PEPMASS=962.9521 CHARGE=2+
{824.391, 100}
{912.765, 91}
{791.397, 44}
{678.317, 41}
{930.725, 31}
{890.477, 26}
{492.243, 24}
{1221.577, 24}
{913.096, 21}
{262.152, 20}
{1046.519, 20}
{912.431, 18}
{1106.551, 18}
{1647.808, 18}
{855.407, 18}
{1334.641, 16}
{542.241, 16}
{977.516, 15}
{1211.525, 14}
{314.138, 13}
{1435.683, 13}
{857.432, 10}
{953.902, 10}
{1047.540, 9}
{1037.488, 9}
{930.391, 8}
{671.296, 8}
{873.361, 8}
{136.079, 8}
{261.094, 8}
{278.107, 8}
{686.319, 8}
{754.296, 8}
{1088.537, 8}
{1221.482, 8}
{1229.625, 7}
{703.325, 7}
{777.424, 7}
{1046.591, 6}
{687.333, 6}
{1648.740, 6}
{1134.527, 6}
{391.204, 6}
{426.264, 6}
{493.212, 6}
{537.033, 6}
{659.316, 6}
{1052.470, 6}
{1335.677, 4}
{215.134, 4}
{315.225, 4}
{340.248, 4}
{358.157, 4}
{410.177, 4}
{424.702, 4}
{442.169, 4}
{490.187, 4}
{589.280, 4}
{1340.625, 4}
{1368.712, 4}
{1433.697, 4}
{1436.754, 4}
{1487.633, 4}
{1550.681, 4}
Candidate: YNPDTLDESVLWTESR (99%)
Mods: none | Monoisotopic mass: 1923.8850 Da | Precursor mass error: +2.4 ppm | Bonds covered: 11 of 15 | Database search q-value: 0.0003 | Precursor neutral mass: 1923.890 Da | Order not fixed by the main ion series: Y1-N2, P3-D4, T13-E14, S15-R16
Annotated peaks:
{824.391, 100} <y14^2+>
{912.765, 91} <n/a>
{791.397, 44} <y6>
{678.317, 41} <y5>
{930.725, 31} <n/a>
{890.477, 26} <y7>
{492.243, 24} <y4>
{1221.577, 24} <y10>
{913.096, 21} <n/a>
{262.152, 20} <y2>
{1046.519, 20} <n/a>
{912.431, 18} <n/a>
{1106.551, 18} <y9>
{1647.808, 18} <y14>
{855.407, 18} <n/a>
{1334.641, 16} <y11>
{542.241, 16} <n/a>
{977.516, 15} <y8>
{1211.525, 14} <n/a>
{314.138, 13} <int(PDT)>
{1435.683, 13} <y12>
{857.432, 10} <n/a>
{953.902, 10} <n/a>
{1047.540, 9} <n/a>
{1037.488, 9} <n/a>
{930.391, 8} <b8-18>
{671.296, 8} <n/a>
{873.361, 8} <n/a>
{136.079, 8} <n/a>
{261.094, 8} <n/a>
{278.107, 8} <n/a>
{686.319, 8} <b6-18>
{754.296, 8} <n/a>
{1088.537, 8} <y9-18>
{1221.482, 8} <n/a>
{1229.625, 7} <n/a>
{703.325, 7} <n/a>
{777.424, 7} <n/a>
{1046.591, 6} <n/a>
{687.333, 6} <n/a>
{1648.740, 6} <n/a>
{1134.527, 6} <n/a>
{391.204, 6} <n/a>
{426.264, 6} <n/a>
{493.212, 6} <n/a>
{537.033, 6} <n/a>
{659.316, 6} <y11-17^2+>
{1052.470, 6} <n/a>
{1335.677, 4} <n/a>
{215.134, 4} <n/a>
{315.225, 4} <n/a>
{340.248, 4} <n/a>
{358.157, 4} <n/a>
{410.177, 4} <n/a>
{424.702, 4} <n/a>
{442.169, 4} <n/a>
{490.187, 4} <b4>
{589.280, 4} <n/a>
{1340.625, 4} <n/a>
{1368.712, 4} <n/a>
{1433.697, 4} <n/a>
{1436.754, 4} <n/a>
{1487.633, 4} <n/a>
{1550.681, 4} <n/a>

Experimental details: Experimental condition: organism: Hordeum vulgare; material: seed embryo; extract: phosphopeptide enrichment (HAMMOC). The protein sample was treated with trypsin for digestion. The mass spectrometer used for acquisition was TripleTOF 5600.